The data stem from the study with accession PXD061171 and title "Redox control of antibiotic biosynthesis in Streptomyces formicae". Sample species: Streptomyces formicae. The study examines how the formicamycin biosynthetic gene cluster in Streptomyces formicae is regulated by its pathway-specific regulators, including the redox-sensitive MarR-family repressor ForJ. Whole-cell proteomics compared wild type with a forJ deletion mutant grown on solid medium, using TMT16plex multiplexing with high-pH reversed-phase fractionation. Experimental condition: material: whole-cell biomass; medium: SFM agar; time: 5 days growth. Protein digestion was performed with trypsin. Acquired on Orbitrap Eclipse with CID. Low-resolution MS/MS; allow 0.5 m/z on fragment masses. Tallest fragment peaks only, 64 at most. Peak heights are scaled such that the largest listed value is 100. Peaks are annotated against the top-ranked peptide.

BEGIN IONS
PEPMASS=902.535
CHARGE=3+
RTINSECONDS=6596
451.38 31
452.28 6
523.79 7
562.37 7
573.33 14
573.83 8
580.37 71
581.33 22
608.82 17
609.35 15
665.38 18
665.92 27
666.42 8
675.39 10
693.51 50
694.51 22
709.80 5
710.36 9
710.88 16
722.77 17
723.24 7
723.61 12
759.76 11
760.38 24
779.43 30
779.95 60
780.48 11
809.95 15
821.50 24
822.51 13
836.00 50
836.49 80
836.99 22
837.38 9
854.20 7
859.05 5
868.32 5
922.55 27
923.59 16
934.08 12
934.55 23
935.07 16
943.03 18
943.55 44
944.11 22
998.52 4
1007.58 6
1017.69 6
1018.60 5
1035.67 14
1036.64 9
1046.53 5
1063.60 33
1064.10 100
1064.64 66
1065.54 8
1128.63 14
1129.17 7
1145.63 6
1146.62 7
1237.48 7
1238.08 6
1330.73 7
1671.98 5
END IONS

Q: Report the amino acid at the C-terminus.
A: That is lysine (K).

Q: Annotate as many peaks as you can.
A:
y1 +K[TMTpro]	451.38
y2 +E	580.37
y3 +I	693.51
y4 +Q	821.50
y5 +T	922.55
y6 +L	1035.67
y14(2+)	944.11
b7	1046.53
b7(2+)	523.79
b8 +V	1145.63
b8(2+)	573.33
b9(2+) +A	608.82
b10(2+) +L	665.38
b11(2+) +D	722.77
b12(2+) +L	779.43
b13(2+) +L	836.00
b15(2+) +LT	943.55
b16(2+) +Q	1007.58
b17(2+) +I	1064.10
y2-18	562.37
y3-18	675.39
y6-18	1017.69
b15-18(2+)	934.08
b8-17 or b18(2+)	1128.63
y1 isotope	452.28
y2 isotope	581.33
y3 isotope	694.51
y4 isotope	822.51
y5 isotope	923.59
y6 isotope	1036.64

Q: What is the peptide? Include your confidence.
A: [TMTpro]-VQTADQVVALDLLLTQIEK[TMTpro] (confidence 0.99)

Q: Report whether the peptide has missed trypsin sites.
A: None present.

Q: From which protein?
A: L-malyl-CoA/beta-methylmalyl-CoA lyase, actinobacterial type (KY5_6785c, A0A291QK24), residues 105 to 123.